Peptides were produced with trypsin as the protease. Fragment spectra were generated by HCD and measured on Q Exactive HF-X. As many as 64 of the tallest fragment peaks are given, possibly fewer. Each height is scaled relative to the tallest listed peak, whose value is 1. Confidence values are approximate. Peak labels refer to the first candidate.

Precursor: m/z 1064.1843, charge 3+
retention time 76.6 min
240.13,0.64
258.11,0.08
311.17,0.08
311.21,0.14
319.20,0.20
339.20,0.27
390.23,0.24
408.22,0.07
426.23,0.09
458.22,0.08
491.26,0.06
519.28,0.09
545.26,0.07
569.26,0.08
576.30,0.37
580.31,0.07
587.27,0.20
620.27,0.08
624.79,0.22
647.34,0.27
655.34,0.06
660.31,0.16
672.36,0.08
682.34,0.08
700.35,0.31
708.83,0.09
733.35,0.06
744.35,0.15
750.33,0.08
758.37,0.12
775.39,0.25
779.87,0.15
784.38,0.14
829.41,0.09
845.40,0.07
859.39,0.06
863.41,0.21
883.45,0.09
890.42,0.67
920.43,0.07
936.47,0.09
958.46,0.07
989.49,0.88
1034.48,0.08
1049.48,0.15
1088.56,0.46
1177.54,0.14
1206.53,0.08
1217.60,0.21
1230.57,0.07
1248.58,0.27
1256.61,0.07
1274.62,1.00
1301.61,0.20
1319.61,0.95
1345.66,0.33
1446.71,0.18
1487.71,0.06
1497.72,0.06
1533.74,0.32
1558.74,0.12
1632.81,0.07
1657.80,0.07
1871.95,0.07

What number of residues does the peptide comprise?
Length: 33 residues.

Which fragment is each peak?
319.20: y3, 390.23: y4, 519.28: y5, 576.30: y6, 647.34: y7, 775.39: y8, 890.42: y9, 989.49: y10, 1088.56: y11, 1217.60: y12, 1274.62: y13, 1345.66: y14, 1446.71: y15, 1533.74: y16, 1632.81: y17, 1871.95: y20, 936.47: y20²⁺, 458.22: b5, 587.27: b6, 700.35: b7, 863.41: b8, 1049.48: b10, 1177.54: b11, 1248.58: b12, 1319.61: b13, 1487.71: b15, 1558.74: b16, 1657.80: b17, 758.37: y8-NH3, 1256.61: y13-H2O, 240.13: b3-H2O, 311.17: b4-H2O, 569.26: b6-H2O, 682.34: b7-H2O, 845.40: b8-H2O, 1230.57: b12-H2O, 1301.61: b13-H2O, 672.36: a7, 258.11: int(EQ), 339.20: int(PAAV), 426.23: int(PAAVS)

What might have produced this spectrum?
LGSAEEIYGEQAAPAAVSTAGEVVDQAGEATAK (confident, 99%)

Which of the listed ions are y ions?
y3, y4, y5, y6, y7, y8, y9, y10, y11, y12, y13, y14, y15, y16, y17 and y20.

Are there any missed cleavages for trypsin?
No missed cleavages.

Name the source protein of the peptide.
MscS Mechanosensitive ion channel (Esi_0012_0102, D8LDI5), residues 27 to 59.

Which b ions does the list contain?
b5, b6, b7, b8, b10, b11, b12, b13, b15, b16 and b17.